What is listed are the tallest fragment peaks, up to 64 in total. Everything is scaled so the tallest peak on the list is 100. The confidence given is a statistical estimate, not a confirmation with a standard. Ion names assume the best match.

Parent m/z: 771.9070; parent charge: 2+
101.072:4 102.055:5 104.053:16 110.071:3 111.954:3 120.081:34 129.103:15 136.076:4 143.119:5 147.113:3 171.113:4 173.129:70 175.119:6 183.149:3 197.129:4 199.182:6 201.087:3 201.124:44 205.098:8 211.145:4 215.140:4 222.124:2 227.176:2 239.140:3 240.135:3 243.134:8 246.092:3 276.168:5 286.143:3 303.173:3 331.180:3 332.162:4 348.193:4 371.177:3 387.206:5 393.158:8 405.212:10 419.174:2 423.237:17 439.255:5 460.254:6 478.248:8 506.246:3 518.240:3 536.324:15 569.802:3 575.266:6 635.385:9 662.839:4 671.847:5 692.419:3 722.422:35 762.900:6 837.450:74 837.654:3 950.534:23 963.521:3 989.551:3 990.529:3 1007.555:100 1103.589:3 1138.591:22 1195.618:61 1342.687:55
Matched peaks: 175.119 [y1], 276.168 [y2], 423.237 [y3], 536.324 [y4], 635.385 [y5], 722.422 [y6], 837.450 [y7], 950.534 [y8], 1007.555 [y9], 1138.591 [y10], 569.802 [y10++], 1195.618 [y11], 1342.687 [y12], 671.847 [y12++], 201.124 [b2], 348.193 [b3], 405.212 [b4], 989.551 [y9-H2O], 990.529 [y9-NH3], 662.839 [y12-H2O++], 387.206 [b4-H2O], 518.240 [b5-H2O], 575.266 [b6-H2O], 173.129 [a2], 762.900 [parent-H2O++], 143.119 [internal-GI-CO], 171.113 [internal-GI], 205.098 [internal-FG], 246.092 [internal-GMG], 286.143 [internal-GID], 393.158 [internal-FGMG], 104.053 [imm. M], 120.081 [imm. F]
Proposed sequence: TVFGMGIDSVIFTR (prob. 50%); alternatively TVFGMGLDSVIFTR (prob. 50%)
Observed mass: 1541.799 Da

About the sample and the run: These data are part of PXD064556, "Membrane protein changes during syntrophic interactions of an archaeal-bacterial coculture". Species in the dataset: Nitratidesulfovibrio vulgaris str. Hildenborough and Methanococcus maripaludis S2. The sample: treatment: monoculture; material: whole cells; medium: CCMA medium, anaerobic, 37 °C; time: stationary phase. Protein cleavage by trypsin. The spectra come from Orbitrap Exploris 480, and fragmentation was by HCD.